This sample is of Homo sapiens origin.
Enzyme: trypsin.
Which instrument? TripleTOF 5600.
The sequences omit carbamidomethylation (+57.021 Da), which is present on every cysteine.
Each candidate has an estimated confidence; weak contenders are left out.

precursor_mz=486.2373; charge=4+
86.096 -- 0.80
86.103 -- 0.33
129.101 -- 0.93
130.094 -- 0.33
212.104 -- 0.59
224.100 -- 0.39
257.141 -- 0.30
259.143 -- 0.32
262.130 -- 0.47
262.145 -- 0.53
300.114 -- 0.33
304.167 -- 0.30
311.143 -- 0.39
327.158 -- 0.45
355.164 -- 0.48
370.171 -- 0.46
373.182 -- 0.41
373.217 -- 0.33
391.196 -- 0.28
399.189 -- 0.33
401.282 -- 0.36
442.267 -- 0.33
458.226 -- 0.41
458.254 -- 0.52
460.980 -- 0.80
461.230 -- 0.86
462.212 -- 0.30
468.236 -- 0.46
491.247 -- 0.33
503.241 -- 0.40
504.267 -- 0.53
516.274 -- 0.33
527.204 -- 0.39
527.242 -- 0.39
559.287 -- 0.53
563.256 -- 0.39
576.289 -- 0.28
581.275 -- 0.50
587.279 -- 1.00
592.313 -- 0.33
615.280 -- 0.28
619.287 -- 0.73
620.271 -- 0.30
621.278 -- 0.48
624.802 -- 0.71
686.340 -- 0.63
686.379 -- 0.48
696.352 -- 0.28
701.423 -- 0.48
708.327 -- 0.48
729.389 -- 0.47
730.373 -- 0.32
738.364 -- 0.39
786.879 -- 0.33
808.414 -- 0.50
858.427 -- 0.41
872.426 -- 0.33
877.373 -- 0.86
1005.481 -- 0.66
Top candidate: TPNGPNIDKKEEDLEDK 99%
Precursor mass error: -6.5 ppm
Explained intensity: 37%
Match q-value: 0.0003
Organism: Homo sapiens
Observed mass: 1940.920 Da
Matched peaks: 86.096 [Imm-L/I]; 129.101 [y1-H2O]; 262.145 [y2]; 370.171 [b4]; 460.980 [y16^4+]; 461.230 [y16^4+ 13C]; 503.241 [y8^2+]; 504.267 [y4]; 563.256 [b6-H2O]; 581.275 [b6]; 619.287 [y5]; 624.802 [y10^2+]; 738.364 [y12^2+]; 786.879 [y13^2+]; 872.426 [y15^2+]; 877.373 [y7]; 1005.481 [y8]